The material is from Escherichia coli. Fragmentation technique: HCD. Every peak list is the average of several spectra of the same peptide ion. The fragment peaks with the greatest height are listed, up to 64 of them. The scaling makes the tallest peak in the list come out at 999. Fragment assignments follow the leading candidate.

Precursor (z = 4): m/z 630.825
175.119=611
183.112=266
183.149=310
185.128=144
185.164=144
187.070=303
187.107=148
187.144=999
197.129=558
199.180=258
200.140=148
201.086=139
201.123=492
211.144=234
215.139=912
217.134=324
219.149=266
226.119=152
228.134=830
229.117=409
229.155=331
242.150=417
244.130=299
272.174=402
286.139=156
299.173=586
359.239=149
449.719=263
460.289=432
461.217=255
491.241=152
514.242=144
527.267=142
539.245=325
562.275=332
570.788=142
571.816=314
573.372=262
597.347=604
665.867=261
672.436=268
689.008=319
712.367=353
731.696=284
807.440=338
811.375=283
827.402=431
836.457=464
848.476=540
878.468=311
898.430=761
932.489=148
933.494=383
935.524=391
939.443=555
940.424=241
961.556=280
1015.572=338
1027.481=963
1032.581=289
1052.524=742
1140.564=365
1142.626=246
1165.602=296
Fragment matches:
175.119 y1
187.144 a2
197.129 b2-H2O
215.139 b2
299.173 y5^2+
359.239 y3
449.719 y8^2+
460.289 y4
514.242 y9^2+
562.275 y10-NH3^2+
570.788 y10^2+
597.347 y5
712.367 y6
731.696 y19^3+
827.402 y7
898.430 y8
1027.481 y9
1140.564 y10
Candidates:
- LTIQ(deam)VRPPMDDLLEADDHTIAR [good, 90%]
- LTIQVR(cit)PPMDDLLEADDHTIAR [speculative, 5%]
These differ only in where the modification sits.
Chemical formula: C108H178N30O37S; Matched intensity: 38%; Bond coverage: 11 of 21; Source protein: Lipid A biosynthesis myristoyltransferase (lpxM, P24205); Protein positions: 258-279; Taxon: Escherichia coli